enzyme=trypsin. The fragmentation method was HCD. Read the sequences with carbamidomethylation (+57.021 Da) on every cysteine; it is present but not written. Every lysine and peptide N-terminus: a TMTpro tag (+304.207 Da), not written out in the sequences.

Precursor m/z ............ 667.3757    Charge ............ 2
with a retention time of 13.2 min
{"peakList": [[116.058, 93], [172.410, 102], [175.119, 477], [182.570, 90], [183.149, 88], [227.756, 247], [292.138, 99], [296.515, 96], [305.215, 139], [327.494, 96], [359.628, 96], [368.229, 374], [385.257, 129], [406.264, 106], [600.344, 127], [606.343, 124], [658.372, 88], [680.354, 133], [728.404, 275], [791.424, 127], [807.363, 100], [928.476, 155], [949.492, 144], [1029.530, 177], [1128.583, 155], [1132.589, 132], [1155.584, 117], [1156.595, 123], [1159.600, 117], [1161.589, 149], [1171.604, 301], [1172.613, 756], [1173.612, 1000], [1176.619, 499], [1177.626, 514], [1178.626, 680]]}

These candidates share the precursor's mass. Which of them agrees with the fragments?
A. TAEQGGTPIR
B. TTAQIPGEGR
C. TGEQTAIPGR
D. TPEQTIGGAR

The answer is A, TAEQGGTPIR. Matches among the b and y ions: 9 for A, 3 for B, 3 for C and 3 for D.

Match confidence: 0.99
Identified fragments: 175.119 (y_1); 305.215 (whole tag); 368.229 (y_3-17); 385.257 (y_3); 406.264 (b_1); 600.344 (y_6); 606.343 (b_3); 658.372 (p-18^2); 728.404 (y_7); 791.424 (b_5); 928.476 (y_9); 949.492 (b_7); 1029.530 (b_8-17)